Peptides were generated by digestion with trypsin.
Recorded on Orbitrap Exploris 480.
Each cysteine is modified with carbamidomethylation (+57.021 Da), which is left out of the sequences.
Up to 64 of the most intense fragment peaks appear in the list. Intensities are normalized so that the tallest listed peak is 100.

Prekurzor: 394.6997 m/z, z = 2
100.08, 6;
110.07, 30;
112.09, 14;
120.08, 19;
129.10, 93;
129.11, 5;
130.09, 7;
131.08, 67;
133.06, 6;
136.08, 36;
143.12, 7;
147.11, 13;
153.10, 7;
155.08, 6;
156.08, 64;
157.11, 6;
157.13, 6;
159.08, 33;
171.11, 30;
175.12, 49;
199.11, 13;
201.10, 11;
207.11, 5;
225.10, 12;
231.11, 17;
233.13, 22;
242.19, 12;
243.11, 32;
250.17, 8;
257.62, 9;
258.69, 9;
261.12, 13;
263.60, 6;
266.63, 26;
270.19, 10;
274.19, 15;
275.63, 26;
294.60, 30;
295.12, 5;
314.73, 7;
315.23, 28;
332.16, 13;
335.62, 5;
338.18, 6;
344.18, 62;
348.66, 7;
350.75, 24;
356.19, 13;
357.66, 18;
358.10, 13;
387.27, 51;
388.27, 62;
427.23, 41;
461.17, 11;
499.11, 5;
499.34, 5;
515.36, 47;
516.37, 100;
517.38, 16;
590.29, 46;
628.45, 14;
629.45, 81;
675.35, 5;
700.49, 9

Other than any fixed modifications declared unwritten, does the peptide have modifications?
None to report.

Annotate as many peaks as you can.
y1 +H (156.08), y2 +S (243.11), y3 +L (356.19), y4 +A (427.23), y5 +Y (590.29), y6++ +P (344.18), b2 +TP (199.11), y2-H2O (225.10), y3-H2O (338.18), a2 (171.11), internal PYA (332.16), Imm-H (110.07), Imm-Y (136.08)

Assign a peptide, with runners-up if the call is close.
1. TPYALSH 99%